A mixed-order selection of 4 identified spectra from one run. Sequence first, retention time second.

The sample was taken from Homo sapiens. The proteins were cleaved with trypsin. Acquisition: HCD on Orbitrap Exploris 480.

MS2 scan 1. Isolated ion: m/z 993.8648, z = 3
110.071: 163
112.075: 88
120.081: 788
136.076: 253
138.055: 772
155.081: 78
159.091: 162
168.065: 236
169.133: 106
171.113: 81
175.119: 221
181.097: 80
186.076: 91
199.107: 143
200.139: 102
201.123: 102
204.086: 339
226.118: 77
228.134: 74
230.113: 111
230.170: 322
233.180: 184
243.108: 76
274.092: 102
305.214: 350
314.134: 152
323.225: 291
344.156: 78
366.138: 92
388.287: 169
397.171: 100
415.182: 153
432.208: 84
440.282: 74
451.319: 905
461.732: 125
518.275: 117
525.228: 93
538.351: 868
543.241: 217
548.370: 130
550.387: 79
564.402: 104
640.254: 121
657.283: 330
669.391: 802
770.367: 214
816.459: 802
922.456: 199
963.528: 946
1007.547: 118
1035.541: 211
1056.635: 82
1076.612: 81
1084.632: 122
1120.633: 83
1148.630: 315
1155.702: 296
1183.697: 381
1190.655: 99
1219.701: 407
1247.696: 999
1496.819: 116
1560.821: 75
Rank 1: FNRPFLM(ox)IIVPTDTQNIFFMSK(tmtpro)
Estimated confidence: 90%
Competing matches: FNRP(ox)FLMIIVPTDTQNIFFMSK(tmtpro) 5%
Fragment assignments, assuming the first:
451.319,y(1)
538.351,y(2)
669.391,y(3)
816.459,y(4)
963.528,y(5)
1076.612,y(6)
1190.655,y(7)
922.456,b(7)
461.732,b(7)(2+)
1035.541,b(8)
518.275,b(8)(2+)
1148.630,b(9)
1247.696,b(10)
1560.821,b(13)
1084.632,b(9)-CH4SO
1183.697,b(10)-CH4SO
1496.819,b(13)-CH4SO
1007.547,a(8)
1120.633,a(9)
1219.701,a(10)
171.113,internal-PT-CO
181.097,internal-PT-H2O
199.107,internal-PT
200.139,internal-NI-CO
228.134,internal-NI
230.113,internal-TQ
243.108,internal-QN
314.134,internal-PTD
344.156,internal-TQN
415.182,internal-PTDT
543.241,internal-PTDTQ
657.283,internal-PTDTQN
120.081,imm. F
305.214,whole tag
Retention time: 103.9 min

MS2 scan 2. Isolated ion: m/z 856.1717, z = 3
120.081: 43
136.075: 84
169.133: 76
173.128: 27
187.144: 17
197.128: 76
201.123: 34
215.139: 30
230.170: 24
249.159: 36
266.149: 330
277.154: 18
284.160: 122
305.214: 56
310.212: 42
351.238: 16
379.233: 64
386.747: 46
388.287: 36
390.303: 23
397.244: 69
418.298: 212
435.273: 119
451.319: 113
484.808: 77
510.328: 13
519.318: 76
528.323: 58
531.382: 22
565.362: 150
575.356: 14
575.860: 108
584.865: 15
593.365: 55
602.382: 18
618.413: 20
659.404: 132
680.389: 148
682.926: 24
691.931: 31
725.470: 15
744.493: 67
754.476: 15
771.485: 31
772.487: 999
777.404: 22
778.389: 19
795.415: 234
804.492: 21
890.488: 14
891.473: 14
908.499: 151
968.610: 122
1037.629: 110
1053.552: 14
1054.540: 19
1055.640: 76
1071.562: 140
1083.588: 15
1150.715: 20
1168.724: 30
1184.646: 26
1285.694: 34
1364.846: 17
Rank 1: (tmtpro)-LPSGLPVSLLTLYLDN(deam)NK(tmtpro)
Estimated confidence: 98%
Fragment assignments:
451.319,y(1)
565.362,y(2)
680.389,y(3)
795.415,y(4)
908.499,y(5)
1071.562,y(6)
1184.646,y(7)
1285.694,y(8)
418.298,b(1)
602.382,b(3)
659.404,b(4)
772.487,b(5)
968.610,b(7)
1055.640,b(8)
1168.724,b(9)
777.404,y(4)-H2O
778.389,y(4)-NH3
890.488,y(5)-H2O
891.473,y(5)-NH3
1053.552,y(6)-H2O
1054.540,y(6)-NH3
754.476,b(5)-H2O
1037.629,b(8)-H2O
1150.715,b(9)-H2O
1364.846,b(11)-H2O
390.303,a(1)
744.493,a(5)
169.133,internal-PV-CO
173.128,internal-SL-CO
187.144,internal-LT-CO
197.128,internal-PV
201.123,internal-SL
215.139,internal-LT
249.159,internal-LY-CO
266.149,internal-PVS-H2O
277.154,internal-LY
284.160,internal-PVS
310.212,internal-LPV
397.244,internal-LPVS
510.328,internal-PVSLL
136.075,imm. Y
305.214,whole tag
Retention time: 105.8 min

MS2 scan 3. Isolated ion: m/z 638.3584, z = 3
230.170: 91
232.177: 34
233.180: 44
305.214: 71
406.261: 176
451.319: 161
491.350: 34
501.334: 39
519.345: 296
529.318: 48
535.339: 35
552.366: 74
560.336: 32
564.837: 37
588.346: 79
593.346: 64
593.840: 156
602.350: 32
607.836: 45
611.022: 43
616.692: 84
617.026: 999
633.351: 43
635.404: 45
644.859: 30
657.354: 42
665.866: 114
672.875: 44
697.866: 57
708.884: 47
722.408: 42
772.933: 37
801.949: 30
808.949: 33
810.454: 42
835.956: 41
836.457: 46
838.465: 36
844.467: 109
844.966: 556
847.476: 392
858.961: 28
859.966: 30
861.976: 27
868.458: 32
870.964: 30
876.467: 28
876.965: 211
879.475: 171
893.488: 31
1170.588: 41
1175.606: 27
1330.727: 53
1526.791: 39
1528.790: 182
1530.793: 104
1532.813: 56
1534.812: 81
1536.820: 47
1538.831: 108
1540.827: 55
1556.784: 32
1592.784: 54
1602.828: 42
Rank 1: (tmtpro)-TLPPSREEM(ox)TK(tmtpro)
Estimated confidence: 98%
Fragment assignments:
451.319,y(1)
552.366,y(2)
697.866,y(9)(2+)
406.261,b(1)
519.345,b(2)
607.836,b(8)(2+)
535.339,y(2)-NH3
635.404,y(3)-CH4SO
893.488,y(5)-CH4SO
1330.727,y(9)-CH4SO
665.866,y(9)-CH4SO(2+)
501.334,b(2)-H2O
491.350,a(2)
617.026,prec-CH4SO(3+)
305.214,whole tag
Retention time: 38.5 min

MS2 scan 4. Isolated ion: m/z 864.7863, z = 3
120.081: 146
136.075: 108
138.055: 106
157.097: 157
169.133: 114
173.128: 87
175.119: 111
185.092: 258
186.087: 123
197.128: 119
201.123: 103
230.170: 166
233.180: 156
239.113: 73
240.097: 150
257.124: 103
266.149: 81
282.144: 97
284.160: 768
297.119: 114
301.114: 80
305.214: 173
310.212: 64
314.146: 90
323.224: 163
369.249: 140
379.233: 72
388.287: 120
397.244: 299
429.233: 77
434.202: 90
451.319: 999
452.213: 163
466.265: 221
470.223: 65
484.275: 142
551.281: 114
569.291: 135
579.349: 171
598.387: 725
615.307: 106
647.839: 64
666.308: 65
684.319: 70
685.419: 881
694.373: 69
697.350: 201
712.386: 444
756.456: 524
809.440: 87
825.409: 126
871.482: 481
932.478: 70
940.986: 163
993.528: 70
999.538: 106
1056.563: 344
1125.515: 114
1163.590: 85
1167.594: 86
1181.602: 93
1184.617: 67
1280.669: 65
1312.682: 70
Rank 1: SPVISIDPPSSTVQQGQDASFK(tmtpro)
Estimated confidence: 99%
Fragment assignments:
451.319,y(1)
598.387,y(2)
685.419,y(3)
756.456,y(4)
871.482,y(5)
999.538,y(6)
1056.563,y(7)
1184.617,y(8)
1312.682,y(9)
940.986,y(15)(2+)
185.092,b(2)
284.160,b(3)
397.244,b(4)
484.275,b(5)
712.386,b(7)
809.440,b(8)
993.528,b(10)
1181.602,b(12)
1280.669,b(13)
1167.594,y(8)-NH3
647.839,y(9)-H2O(2+)
932.478,y(15)-NH3(2+)
266.149,b(3)-H2O
379.233,b(4)-H2O
466.265,b(5)-H2O
579.349,b(6)-H2O
694.373,b(7)-H2O
1163.590,b(12)-H2O
157.097,a(2)
369.249,a(4)
169.133,internal-PV-CO
173.128,internal-IS-CO
186.087,internal-QG
197.128,internal-PV
201.123,internal-IS
257.124,internal-QQ
282.144,internal-PPS
301.114,internal-GQD
310.212,internal-PVI
314.146,internal-QQG
429.233,internal-ISID
470.223,internal-PPSST
569.291,internal-PPSSTV
120.081,imm. F
305.214,whole tag
Retention time: 82.1 min